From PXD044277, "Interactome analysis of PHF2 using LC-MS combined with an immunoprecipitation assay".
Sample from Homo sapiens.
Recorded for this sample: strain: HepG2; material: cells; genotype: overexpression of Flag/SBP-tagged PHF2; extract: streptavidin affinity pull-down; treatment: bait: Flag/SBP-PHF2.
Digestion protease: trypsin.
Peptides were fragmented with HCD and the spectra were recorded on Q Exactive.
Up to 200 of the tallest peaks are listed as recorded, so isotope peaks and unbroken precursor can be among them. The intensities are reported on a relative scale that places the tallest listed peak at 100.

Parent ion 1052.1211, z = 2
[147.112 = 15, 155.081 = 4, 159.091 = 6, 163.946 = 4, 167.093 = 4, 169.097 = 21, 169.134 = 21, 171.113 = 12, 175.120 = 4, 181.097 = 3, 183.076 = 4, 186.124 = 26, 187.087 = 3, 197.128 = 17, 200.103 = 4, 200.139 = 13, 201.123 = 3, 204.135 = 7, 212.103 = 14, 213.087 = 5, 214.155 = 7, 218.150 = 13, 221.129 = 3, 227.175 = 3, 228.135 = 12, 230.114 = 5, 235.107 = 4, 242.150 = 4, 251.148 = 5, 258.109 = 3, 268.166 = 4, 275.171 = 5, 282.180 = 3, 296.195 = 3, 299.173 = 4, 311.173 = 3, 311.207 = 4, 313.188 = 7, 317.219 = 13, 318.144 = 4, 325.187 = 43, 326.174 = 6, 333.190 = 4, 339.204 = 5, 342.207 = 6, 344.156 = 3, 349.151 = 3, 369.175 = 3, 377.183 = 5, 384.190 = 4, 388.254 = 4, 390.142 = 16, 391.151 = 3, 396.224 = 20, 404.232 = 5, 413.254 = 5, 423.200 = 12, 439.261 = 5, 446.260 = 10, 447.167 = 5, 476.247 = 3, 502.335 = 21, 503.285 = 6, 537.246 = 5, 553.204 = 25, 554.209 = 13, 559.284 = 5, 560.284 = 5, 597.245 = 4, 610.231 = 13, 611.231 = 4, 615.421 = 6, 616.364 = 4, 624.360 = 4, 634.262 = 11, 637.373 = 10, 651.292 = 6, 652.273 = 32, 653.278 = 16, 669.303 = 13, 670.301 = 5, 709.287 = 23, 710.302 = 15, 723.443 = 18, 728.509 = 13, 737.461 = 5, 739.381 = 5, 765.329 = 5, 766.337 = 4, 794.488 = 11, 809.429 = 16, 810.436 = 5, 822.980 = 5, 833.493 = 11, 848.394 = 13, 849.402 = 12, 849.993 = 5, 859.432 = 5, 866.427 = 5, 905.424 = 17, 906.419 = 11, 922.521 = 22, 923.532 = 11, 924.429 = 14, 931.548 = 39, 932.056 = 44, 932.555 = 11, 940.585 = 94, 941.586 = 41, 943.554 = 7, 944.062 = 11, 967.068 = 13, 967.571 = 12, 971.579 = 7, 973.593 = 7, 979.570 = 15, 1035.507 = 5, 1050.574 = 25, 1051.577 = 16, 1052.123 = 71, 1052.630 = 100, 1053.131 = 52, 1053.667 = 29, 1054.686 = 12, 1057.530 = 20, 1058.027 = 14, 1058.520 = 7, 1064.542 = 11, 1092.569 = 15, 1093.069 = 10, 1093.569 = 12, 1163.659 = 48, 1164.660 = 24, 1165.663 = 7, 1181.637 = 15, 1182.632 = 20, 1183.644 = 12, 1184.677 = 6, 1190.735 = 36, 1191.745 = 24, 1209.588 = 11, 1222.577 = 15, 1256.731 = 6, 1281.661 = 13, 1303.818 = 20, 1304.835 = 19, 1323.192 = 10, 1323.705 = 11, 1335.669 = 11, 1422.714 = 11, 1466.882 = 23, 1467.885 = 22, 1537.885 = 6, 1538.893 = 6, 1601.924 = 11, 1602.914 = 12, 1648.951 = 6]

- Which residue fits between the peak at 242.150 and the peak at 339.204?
  Between the peaks lies a gap of 97.054, matching proline (P), for which the residue mass is 97.053.

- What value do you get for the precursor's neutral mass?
  The m/z less the proton mass (1.00728), all multiplied by 2, is 2102.228 Da.

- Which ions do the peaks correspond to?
  1052.630: prec++ isotope, 940.585: y8+, 1052.123: prec++, 1053.131: prec++ 2nd isotope, 1163.659: b11+, 932.056: y16++ isotope, 325.187: internal PVQ, 941.586: y8+ isotope, 931.548: y16++, 1190.735: y10+, 1164.660: b11+ isotope, 1191.745: y10+ isotope, 1466.882: y12+, 1467.885: y12+ isotope, 502.335: y4+, 396.224: internal APVQ, 1303.818: y11+, 723.443: internal PDIIK[Carbamidomethyl]V, 147.112: y1+, 728.509: y6+, 317.219: y3+, 967.068: y17++, 218.150: y2+, 200.139: y2-H2O+, 967.571: y17++ isotope, 171.113: b2+, 1601.924: b15+, 944.062: b17++ isotope, 833.493: y14++, 932.555: y16++ 2nd isotope, 637.373: b7+, 214.155: a3+, 943.554: b17++, 1165.663: b11+ 2nd isotope, 615.421: y5+, 326.174: internal IPD, 1648.951: y14-NH3+, 339.204: b4+, 299.173: internal VQA, 268.166: internal APV, 242.150: b3+, 311.207: a4+, 282.180: internal LAP, 201.123: y2-NH3+

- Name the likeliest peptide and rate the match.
  GLAPVQAYLHIPDIIK[Carbamidomethyl]VAK
Match confidence: 0.90